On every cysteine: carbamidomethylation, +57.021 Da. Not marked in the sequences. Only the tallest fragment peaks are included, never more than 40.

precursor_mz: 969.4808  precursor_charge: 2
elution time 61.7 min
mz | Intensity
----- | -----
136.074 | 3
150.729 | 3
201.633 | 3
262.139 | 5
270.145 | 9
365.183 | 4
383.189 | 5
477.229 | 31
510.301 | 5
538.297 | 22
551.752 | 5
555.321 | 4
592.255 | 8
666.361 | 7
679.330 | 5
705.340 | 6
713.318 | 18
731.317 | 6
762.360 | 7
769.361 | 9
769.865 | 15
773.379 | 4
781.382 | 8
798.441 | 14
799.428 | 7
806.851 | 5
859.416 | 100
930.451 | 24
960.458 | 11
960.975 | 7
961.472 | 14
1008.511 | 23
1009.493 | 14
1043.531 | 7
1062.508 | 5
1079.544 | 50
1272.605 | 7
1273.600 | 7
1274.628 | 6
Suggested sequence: LSSLHQDNLAPGLDSQDK
P(correct): 99%
Competing matches: none
Modified residues: none | Molecular formula: C81H132N24O31 | Calculated monoisotopic mass: 1936.9490 Da | Precursor error: -1.0 ppm | From protein: Zinc finger and BTB domain-containing protein 7B (ZBTB7B, O15156) | Protein's organism: Homo sapiens | Measured neutral mass: 1936.947 Da
Peak labels:
- y(8), 859.416
- b(10), 1079.544
- y(4), 477.229
- y(9), 930.451
- b(9), 1008.511
- b(5), 538.297
- y(14)++ isotope, 769.865
- p-NH3++ isotope, 961.472
- b(3)-H2O, 270.145
- y(14)++, 769.361
- b(7), 781.382
- y(5), 592.255
- y(12) isotope, 1273.600
- y(10), 1043.531
- y(12), 1272.605
- p-NH3++, 960.975
- y(7), 762.360
- b(6), 666.361
- y(6), 705.340
- b(10)-NH3, 1062.508
- int(PGLD), 383.189
- a(5), 510.301
- y(2), 262.139

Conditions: The sample comes from Homo sapiens. Precursor fragmentation: HCD.